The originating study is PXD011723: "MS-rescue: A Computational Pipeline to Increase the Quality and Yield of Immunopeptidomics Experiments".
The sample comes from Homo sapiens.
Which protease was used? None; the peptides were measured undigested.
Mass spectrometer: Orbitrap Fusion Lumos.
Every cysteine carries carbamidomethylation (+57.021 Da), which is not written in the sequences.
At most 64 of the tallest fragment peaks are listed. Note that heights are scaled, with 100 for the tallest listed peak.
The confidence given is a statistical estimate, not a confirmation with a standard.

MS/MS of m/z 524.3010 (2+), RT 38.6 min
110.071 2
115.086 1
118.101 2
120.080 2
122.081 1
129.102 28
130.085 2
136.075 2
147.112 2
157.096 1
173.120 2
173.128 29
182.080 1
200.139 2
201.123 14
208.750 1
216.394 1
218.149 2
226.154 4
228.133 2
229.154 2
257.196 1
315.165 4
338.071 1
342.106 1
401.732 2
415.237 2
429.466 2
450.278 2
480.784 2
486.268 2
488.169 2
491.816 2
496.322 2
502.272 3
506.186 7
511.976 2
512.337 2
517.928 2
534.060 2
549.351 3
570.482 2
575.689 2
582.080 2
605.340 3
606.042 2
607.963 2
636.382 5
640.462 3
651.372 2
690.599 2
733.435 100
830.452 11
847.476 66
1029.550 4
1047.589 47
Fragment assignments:
147.112 → y1
450.278 → y3
549.351 → y4
636.382 → y5
733.435 → y6
847.476 → y7
480.784 → y8++
201.123 → b2
315.165 → b3
129.102 → y1-H2O
130.085 → y1-NH3
830.452 → y7-NH3
415.237 → y7-H2O++
173.128 → a2
1047.589 → parent
200.139 → int LN-CO
228.133 → int LN
120.080 → Imm-F
Rank 1: SLNPSVRFK
Estimated confidence: high, 99%
Modifications: none; Formula: C47H78N14O13; Monoisotopic mass: 1046.5873 Da; Precursor error: +0.2 ppm; Bond coverage: 7 of 8; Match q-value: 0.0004; Protein: Syntaxin-binding protein 4 (STXBP4, Q6ZWJ1); Precursor neutral mass: 1046.587 Da; Residues whose order the peaks leave open: R7-F8